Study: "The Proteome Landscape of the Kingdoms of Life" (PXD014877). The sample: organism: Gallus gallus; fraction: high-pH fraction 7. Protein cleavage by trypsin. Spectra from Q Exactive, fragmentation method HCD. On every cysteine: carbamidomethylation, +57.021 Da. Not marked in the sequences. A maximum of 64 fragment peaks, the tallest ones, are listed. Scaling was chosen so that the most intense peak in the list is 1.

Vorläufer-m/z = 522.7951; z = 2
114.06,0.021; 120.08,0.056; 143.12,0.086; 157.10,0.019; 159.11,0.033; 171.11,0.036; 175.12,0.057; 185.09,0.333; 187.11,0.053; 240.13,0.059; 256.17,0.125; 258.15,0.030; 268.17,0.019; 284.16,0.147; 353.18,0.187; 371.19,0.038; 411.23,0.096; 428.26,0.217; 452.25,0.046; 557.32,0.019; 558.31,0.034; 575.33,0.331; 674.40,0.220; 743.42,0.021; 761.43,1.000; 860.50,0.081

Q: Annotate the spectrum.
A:
175.12 y1
428.26 y4
575.33 y5
674.40 y6
761.43 y7
860.50 y8
114.06 b1
185.09 b2
284.16 b3
371.19 b4
411.23 y4-NH3
558.31 y5-NH3
743.42 y7-H2O
353.18 b4-H2O
452.25 b5-H2O
157.10 a2
256.17 a3
143.12 int. AV-CO
159.11 int. VS-CO
171.11 int. AV
187.11 int. VS
240.13 int. AVS-H2O
258.15 int. AVS
120.08 Imm-F

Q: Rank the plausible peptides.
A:
1) [Acetyl]-AAVSVFPGVR (prob. 99%)